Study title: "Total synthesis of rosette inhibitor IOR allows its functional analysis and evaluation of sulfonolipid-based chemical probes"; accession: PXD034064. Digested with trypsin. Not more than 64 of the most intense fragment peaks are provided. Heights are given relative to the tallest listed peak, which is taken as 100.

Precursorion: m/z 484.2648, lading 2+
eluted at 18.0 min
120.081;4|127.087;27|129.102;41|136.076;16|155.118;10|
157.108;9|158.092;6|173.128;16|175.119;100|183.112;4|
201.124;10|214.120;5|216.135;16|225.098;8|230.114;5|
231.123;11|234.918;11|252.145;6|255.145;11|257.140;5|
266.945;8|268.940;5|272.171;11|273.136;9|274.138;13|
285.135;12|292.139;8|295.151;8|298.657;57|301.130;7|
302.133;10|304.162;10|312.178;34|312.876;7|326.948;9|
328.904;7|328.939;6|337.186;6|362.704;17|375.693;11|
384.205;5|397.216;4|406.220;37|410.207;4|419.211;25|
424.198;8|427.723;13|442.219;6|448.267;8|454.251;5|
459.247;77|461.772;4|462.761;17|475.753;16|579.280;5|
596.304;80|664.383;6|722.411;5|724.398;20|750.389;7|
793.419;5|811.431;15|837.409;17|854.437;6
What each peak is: immonium F = 120.081, y1-H2O = 157.108, y1-NH3 = 158.092, a2 = 173.128, y1 = 175.119, b2-H2O = 183.112, b2 = 201.124, b4++ = 255.145, internal HF-CO = 257.140, internal HF = 285.135, y2-NH3 = 295.151, y4++ = 298.657, y2 = 312.178, y5-NH3++ = 375.693, y5++ = 384.205, y6-NH3++ = 419.211, y6++ = 427.723, y3-NH3 = 442.219, y3 = 459.247, p-NH3++ = 475.753, y4-NH3 = 579.280, y4 = 596.304, y6-NH3 = 837.409, y6 = 854.437
Sequence: LSK[Carbamyl]HFHR, toss-up; alternatively [Carbamyl]-LSKHFHR, long shot
The site of the modification is ambiguous.
Observed mass: 966.515 Da